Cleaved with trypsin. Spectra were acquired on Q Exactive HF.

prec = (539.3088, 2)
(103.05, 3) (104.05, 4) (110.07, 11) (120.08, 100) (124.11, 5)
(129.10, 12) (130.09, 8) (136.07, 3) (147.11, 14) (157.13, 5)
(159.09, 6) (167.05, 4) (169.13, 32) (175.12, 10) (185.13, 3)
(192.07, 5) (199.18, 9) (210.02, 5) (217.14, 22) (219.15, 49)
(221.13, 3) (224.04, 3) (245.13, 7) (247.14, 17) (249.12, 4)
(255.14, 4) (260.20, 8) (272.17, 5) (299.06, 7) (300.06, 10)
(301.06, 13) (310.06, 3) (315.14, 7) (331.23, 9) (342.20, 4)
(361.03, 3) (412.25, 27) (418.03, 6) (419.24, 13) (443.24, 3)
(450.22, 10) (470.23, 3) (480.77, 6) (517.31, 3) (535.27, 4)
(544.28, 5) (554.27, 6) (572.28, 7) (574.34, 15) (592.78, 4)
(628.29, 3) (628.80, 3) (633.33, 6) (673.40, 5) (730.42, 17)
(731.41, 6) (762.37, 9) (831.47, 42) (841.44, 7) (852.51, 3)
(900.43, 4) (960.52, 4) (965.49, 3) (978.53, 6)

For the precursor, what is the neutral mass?
M = (m/z − 1.00728) × 2 = 1076.603 Da.

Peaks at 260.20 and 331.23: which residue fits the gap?
A residue mass of 71.04, that of alanine (A), matches the observed gap of 71.03.

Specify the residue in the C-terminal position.
That is lysine (K).

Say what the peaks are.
[(147.11, "y1 +K"), (260.20, "y2 +L"), (331.23, "y3 +A"), (574.34, "y5 +WG"), (831.47, "y8 +VTG"), (978.53, "y9 +F"), (247.14, "b2 +VF"), (129.10, "y1-H2O"), (130.09, "y1-NH3"), (960.52, "y9-H2O"), (480.77, "y9-H2O++"), (219.15, "a2"), (157.13, "int. AL-CO"), (185.13, "int. AL"), (315.14, "int. WGA"), (120.08, "immonium F"), (159.09, "immonium W")]

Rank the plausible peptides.
VFVTGWGALK
P(correct): 95%
Alternatives: -